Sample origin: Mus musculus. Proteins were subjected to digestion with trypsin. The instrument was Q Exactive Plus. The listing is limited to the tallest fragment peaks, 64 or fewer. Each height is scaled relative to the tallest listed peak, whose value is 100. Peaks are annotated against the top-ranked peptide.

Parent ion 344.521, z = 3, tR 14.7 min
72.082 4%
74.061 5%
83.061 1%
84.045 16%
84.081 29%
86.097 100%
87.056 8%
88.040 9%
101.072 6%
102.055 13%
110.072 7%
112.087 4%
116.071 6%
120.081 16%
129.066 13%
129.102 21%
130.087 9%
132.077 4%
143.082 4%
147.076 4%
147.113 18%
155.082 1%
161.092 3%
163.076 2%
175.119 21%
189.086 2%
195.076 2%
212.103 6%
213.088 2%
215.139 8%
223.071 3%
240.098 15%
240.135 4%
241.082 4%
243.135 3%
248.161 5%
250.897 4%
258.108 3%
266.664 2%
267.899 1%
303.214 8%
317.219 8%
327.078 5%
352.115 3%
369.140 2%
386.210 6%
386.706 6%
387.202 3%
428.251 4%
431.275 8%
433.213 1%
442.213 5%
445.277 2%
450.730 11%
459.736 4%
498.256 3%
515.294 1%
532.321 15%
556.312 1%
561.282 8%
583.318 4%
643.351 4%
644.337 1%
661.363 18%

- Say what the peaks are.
  74.061,immonium T
84.045,immonium E-H2O
84.081,immonium K-NH3
86.097,immonium L/I
101.072,immonium Q
102.055,immonium E
112.087,immonium R-NH3
175.119,y1
215.139,a2
240.098,internal-EQ-H2O
243.135,b2
258.108,internal-EQ
266.664,y4++
303.214,y2
386.210,y6-H2O++
386.706,y6-NH3++
431.275,y3
450.730,y7-H2O++
459.736,y7++
515.294,y4-NH3
532.321,y4
643.351,y5-H2O
644.337,y5-NH3
661.363,y5

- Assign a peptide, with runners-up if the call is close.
  IEQETQKR - firm

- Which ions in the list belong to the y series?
  y1, y2, y3, y4, y5 and y7.

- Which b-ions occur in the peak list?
  b2.

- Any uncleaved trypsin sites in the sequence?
  1, on the C-terminal side of K7.

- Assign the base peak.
  The signal at m/z 86.097 is annotated immonium L/I: the immonium ion of leucine or isoleucine.